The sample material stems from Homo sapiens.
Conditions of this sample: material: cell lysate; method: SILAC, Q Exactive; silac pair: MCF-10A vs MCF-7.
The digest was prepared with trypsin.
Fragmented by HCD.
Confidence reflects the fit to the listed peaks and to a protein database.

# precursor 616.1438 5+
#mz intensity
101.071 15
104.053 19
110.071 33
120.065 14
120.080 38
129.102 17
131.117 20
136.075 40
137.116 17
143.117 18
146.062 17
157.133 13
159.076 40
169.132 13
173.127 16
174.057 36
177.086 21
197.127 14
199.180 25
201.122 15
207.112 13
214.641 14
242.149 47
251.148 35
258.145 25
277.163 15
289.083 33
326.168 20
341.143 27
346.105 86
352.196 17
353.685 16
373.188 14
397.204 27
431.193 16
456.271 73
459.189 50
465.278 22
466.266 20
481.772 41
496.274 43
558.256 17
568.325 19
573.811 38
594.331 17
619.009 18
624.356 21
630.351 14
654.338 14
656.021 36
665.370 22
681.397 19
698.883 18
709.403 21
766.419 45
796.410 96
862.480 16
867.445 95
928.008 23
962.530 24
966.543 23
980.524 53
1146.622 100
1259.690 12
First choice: RWLPAGDALLQMITIHLPSPVTAQKYR selected as M+1 (prob. 0.90)
Formula: C141H227N39O36S; Monoisotopic mass: 3074.6852 Da; Cleavages seen: 15 of 26; Organism: Homo sapiens; Stretches of unproven order: R1-L3, G6-D7, L10-Q11, I13-I15, P18-S19, P20-V21, Q24-R27
Annotation:
594.331  y4
665.370  y5
766.419  y6
962.530  y8
481.772  y8^2
1146.622  y10
573.811  y10^2
1259.690  y11
630.351  y11^2
698.883  y12^2
466.266  y12^3
862.480  y15^2
928.008  y16^2
619.009  y16^3
456.271  b3
277.163  b4^2
624.356  b5
796.410  b7
867.445  b8
980.524  b9
169.132  int PV-CO
173.127  int VT-CO
197.127  int PV
201.122  int VT
242.149  int LQ
251.148  int IH
341.143  int PAGD
352.196  int TIH
373.188  int LQM
465.278  int ITIH
101.071  imm. Q
104.053  imm. M
110.071  imm. H
136.075  imm. Y